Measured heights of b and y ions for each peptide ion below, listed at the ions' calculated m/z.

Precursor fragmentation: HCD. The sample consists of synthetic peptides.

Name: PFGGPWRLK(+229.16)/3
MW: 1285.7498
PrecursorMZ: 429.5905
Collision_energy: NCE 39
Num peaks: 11
245.128 4 b2
302.150 1 b3
323.234 2 y3(2+)
359.171 1 b4
376.276 27 y1
416.274 1 y4(2+)
464.800 4 y5(2+)
489.360 30 y2
493.311 9 y6(2+)
521.822 83 y7(2+)
595.356 100 y8(2+)

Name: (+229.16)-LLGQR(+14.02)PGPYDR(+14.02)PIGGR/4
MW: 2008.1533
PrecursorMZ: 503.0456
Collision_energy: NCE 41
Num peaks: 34
175.119 30 y1
232.140 4 y2
250.153 22 y5(2+)
289.162 44 y3
335.211 93 y6(2+)
343.254 53 b1
348.858 4 y9(3+)
392.725 5 y7(2+)
400.216 8 y11(3+)
402.246 36 y4
406.271 20 b5(2+)
456.338 32 b2
456.921 1 y12(3+)
474.257 7 y8(2+)
483.308 39 b7(2+)
499.299 100 y5
499.608 2 y13(3+)
504.295 10 b11(3+)
513.360 30 b3
518.615 5 y14(3+)
522.783 22 y9(2+)
531.835 1 b8(2+)
536.646 2 b12(3+)
551.294 39 y10(2+)
556.309 11 y15(3+)
574.340 1 b13(3+)
593.347 5 b14(3+)
599.820 90 y11(2+)
612.354 10 b15(3+)
613.366 10 b9(2+)
641.418 18 b4
669.415 3 y6
670.880 30 b10(2+)
804.465 2 b12(2+)

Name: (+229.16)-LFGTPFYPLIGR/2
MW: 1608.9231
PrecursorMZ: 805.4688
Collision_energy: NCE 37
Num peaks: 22
175.119 38 y1
232.140 16 y2
343.254 100 b1
345.224 10 y3
458.309 4 y4
481.777 1 y8(2+)
490.323 39 b2
547.344 37 b3
555.361 40 y5
648.392 76 b4
718.425 14 y6
865.493 10 y7
892.513 61 b6
962.546 87 y8
1055.576 48 b7
1063.594 12 y9
1120.615 49 y10
1152.629 2 b8
1265.713 10 b9
1267.683 82 y11
1378.797 2 b10
1435.819 9 b11

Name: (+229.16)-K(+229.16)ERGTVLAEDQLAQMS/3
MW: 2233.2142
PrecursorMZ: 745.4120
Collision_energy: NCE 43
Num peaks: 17
106.050 4 y1
237.090 6 y2
294.218 2 b1(2+)
436.790 2 b3(2+)
515.824 3 b5(2+)
565.358 8 b6(2+)
587.428 2 b1
621.900 17 b7(2+)
657.419 14 b8(2+)
716.471 2 b2
721.940 15 b9(2+)
779.454 100 b10(2+)
843.483 34 b11(2+)
900.025 5 b12(2+)
935.544 2 b13(2+)
1557.900 2 b10
1685.959 1 b11

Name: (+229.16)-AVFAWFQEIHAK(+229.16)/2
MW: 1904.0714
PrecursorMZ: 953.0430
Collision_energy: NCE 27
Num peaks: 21
301.207 32 b1
376.276 79 y1
400.276 76 b2
447.313 71 y2
547.344 52 b3
584.372 100 y3
618.381 76 b4
697.456 45 y4
729.890 26 b10(2+)
804.461 77 b5
826.498 27 y5
951.529 32 b6
954.557 47 y6
1101.625 68 y7
1208.630 27 b8
1287.705 35 y8
1321.714 29 b9
1358.742 21 y9
1458.773 24 b10
1505.810 27 y10
1529.810 24 b11